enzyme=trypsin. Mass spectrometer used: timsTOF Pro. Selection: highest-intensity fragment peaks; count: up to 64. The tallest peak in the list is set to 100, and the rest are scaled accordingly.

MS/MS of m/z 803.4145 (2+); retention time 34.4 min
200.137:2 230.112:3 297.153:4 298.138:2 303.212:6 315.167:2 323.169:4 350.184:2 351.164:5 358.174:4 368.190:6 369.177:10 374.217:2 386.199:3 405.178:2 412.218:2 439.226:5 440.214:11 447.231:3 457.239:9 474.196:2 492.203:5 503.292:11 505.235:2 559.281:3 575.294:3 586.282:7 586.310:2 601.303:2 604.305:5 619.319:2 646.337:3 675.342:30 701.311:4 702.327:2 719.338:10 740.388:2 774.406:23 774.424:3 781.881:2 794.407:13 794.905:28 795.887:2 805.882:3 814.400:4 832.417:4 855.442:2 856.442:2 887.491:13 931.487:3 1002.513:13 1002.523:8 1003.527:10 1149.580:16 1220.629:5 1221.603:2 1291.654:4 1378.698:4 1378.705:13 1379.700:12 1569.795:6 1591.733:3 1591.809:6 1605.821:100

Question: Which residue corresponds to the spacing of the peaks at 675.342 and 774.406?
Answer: The separation is 99.064, consistent with valine (V) at residue mass 99.068.

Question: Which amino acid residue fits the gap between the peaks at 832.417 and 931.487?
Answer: The distance between the peaks is 99.070, which fits the residue mass of valine (V), 99.068.

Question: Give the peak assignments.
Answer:
200.14 a2
230.11 internal SAA
297.15 b3-H2O
298.14 b3-NH3
303.21 y2
315.17 b3
368.19 b4-H2O
369.18 b4-NH3
386.20 b4
405.18 internal AAFD
439.23 b5-H2O
440.21 b5-NH3
457.24 b5
503.29 y4
575.29 y10 2+
586.31 b6-H2O
601.30 y5-NH3
604.31 b6
646.34 y12 2+
675.34 y6
719.34 b7
774.41 y7
794.41 prec-H2O 2+
794.91 prec-NH3 2+
814.40 b8-H2O
832.42 b8
887.49 y8
931.49 b9
1002.52 y9
1003.53 y9 M+1
1149.58 y10
1220.63 y11
1291.65 y12
1378.70 y13
1605.82 prec

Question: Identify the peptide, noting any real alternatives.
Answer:
* QVSAAFDIVGDAEKR - 99%